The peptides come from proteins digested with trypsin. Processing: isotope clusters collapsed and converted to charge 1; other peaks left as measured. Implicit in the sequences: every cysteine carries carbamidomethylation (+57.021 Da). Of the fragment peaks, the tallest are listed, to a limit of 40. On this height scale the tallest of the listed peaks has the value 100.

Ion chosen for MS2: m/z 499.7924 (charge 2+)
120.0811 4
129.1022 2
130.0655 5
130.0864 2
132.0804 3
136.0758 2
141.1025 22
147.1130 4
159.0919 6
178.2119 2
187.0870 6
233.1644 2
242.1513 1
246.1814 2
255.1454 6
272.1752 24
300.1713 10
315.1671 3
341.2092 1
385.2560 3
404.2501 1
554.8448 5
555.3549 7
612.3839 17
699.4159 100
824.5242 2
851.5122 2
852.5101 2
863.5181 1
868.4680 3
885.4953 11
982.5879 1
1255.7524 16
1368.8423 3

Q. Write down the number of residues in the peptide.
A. Peptide length = 9 residues.

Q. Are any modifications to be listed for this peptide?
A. The answer is no.

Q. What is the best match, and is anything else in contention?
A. LWSGGLLPR, firm

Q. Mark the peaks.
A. y_2 272.1752; y_3 385.2560; y_6 612.3839; y_7 699.4159; y_8 885.4953; b_2 300.1713; y_2-NH3 255.1454; y_7-H2O²⁺ 341.2092; y_8-NH3 868.4680; internal-SGGL 315.1671; immonium W 159.0919

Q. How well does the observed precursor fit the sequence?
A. m/z (calc) = 499.7927; error = -0.7 ppm.

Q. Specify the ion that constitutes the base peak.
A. The ion at m/z 699.4159 is y_7, corresponding to the last 7 residues (SGGLLPR), charge 1+.

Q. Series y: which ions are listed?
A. y2, y3, y6, y7 and y8.